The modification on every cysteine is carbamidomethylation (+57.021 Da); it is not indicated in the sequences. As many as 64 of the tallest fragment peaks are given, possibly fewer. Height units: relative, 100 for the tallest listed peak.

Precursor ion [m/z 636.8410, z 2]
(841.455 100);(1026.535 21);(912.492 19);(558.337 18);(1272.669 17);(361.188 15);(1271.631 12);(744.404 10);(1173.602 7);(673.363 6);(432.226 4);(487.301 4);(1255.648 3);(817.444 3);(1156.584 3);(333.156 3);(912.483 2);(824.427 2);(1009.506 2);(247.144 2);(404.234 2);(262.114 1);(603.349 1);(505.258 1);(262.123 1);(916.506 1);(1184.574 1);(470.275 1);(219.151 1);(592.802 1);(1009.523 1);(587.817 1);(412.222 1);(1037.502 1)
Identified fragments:
- y4, 487.301
- y5, 558.337
- y6, 673.363
- y7, 744.404
- y8, 841.455
- y9, 912.492
- y10, 1026.535
- y11, 1173.602
- b2, 247.144
- b3, 361.188
- b4, 432.226
- y4-NH3, 470.275
- y8-NH3, 824.427
- y8-H2O^2, 412.222
- y10-NH3, 1009.506
- y10-NH3^2, 505.258
- y11-NH3, 1156.584
- a2, 219.151
- parent, 1272.669
- FNA internal, 333.156
Plausible peptides:
1) VFNAPADAPSKR, 0.99
PTMs: none
Molecular formula: C56H89N17O17
Calculated monoisotopic mass: 1271.6622 Da
Mass error: +4.1 ppm
Bond coverage: 8 of 11
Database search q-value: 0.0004
Termini: one end was not made by the enzyme
Order taken from the database: P9-R12

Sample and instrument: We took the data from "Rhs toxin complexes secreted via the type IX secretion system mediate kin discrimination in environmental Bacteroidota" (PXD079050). Material from Chryseobacterium nematophagum was analysed. The sample: material: culture supernatant (secreted proteins); genotype: wild type; time: overnight culture; extract: TCA precipitation. Digestion of the proteins employed trypsin. These spectra were measured on timsTOF HT.